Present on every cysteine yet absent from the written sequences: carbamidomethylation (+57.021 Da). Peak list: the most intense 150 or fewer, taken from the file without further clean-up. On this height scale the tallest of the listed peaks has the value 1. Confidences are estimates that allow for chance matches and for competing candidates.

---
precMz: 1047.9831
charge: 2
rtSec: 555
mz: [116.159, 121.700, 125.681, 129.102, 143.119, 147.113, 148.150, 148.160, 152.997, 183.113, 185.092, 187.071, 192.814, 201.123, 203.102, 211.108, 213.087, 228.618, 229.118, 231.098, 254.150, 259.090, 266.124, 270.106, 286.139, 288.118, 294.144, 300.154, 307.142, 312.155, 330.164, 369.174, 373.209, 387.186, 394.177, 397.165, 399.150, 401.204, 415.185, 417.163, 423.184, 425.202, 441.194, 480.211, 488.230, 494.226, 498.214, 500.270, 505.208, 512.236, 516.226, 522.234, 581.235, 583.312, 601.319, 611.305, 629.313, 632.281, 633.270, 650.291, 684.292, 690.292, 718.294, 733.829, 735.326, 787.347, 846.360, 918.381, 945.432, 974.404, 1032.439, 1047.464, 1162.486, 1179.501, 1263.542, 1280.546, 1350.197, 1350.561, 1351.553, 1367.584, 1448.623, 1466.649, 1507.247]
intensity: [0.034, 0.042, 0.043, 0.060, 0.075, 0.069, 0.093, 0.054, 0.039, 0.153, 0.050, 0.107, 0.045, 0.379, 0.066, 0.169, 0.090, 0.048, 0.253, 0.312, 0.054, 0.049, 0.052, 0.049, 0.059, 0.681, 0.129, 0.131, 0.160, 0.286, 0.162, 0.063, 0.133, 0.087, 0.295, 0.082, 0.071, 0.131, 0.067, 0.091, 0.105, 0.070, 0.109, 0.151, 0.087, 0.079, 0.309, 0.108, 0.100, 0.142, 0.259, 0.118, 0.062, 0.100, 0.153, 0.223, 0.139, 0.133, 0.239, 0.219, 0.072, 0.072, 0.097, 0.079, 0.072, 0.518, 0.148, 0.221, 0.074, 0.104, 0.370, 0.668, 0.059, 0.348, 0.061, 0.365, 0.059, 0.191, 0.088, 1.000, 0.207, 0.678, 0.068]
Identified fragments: 147.113 is y1 +K | 307.142 is y2 +C | 394.177 is y3 +S | 522.234 is y4 +Q | 650.291 is y5 +Q | 787.347 is y6 +H | 918.381 is y7 +M | 1032.439 is y8 +N | 1179.501 is y9 +F | 1280.546 is y10 +T | 1367.584 is y11 +S | 684.292 is y11++ | 1466.649 is y12 +V | 733.829 is y12++ | 229.118 is b2 +EV | 330.164 is b3 +T | 516.226 is b5 +EG | 629.313 is b6 +I | 129.102 is y1-H2O | 505.208 is y4-NH3 | 632.281 is y5-H2O | 633.270 is y5-NH3 | 1162.486 is y9-NH3 | 1350.561 is y11-NH3 | 1448.623 is y12-H2O | 211.108 is b2-H2O | 312.155 is b3-H2O | 441.194 is b4-H2O | 498.214 is b5-H2O | 611.305 is b6-H2O | 201.123 is a2 | 488.230 is a5 | 601.319 is a6 | 187.071 is internal-EG | 203.102 is internal-TE-CO | 213.087 is internal-TE-H2O | 231.098 is internal-TE | 266.124 is internal-HQ | 270.106 is internal-TEG-H2O | 288.118 is internal-TEG | 300.154 is internal-EGI | 387.186 is internal-VTEG | 397.165 is internal-MHQ | 401.204 is internal-TEGI | 1351.553 is y11-NH3 M+1
Match: EVTEGIVSTFNMHQQSCK
Chance of being right: 0.99
Molecular formula: C87H139N25O31S2
Monoisotopic mass: 2093.9510 Da
Share of listed intensity explained: 73%
Order not shown by the fragments: E1-V2, E4-G5

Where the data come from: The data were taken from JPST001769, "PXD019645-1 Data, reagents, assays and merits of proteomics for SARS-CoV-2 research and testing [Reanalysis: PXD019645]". Protein cleavage by trypsin. Tandem mass spectra were obtained on Orbitrap Fusion Lumos.